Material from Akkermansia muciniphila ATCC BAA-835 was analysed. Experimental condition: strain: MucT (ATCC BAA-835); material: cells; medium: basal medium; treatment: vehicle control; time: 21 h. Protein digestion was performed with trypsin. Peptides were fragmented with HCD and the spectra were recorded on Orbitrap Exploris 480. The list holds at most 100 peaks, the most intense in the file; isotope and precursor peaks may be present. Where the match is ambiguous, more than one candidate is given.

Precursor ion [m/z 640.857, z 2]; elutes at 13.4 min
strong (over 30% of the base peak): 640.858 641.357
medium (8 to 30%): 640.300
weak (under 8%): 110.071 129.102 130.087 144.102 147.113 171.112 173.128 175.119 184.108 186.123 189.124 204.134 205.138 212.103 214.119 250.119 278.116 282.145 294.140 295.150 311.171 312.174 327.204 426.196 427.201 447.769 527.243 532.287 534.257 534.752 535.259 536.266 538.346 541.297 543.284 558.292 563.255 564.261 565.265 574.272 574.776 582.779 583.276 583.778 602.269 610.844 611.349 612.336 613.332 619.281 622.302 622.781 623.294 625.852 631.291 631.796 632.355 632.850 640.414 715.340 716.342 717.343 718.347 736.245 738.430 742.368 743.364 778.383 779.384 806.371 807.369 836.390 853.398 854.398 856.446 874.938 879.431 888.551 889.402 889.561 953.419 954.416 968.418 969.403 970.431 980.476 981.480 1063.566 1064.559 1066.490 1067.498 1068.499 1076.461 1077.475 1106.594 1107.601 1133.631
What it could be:
  SIGERAEILHR (very high, 99%)
PTMs: none | Bond coverage: 5 of 10 | Source protein: L-glutamate gamma-semialdehyde dehydrogenase (Amuc_2066, B2UPA5) | Location: 587-597 | Residues the ladder does not order: S1-E4, A6-E7, L9-H10
Peak assignments: 110.071 -> imm. H, 173.128 -> a2, 175.119 -> y1, 295.150 -> y2-NH3, 447.769 -> y7²⁺, 532.287 -> y9-NH3²⁺, 538.346 -> y4, 543.284 -> b5, 632.355 -> parent-NH3²⁺, 640.858 -> parent²⁺, 641.357 -> parent²⁺ iso1, 738.430 -> y6, 743.364 -> b7, 856.446 -> b8, 1063.566 -> y9-NH3, 1106.594 -> b10, 1107.601 -> b10 iso1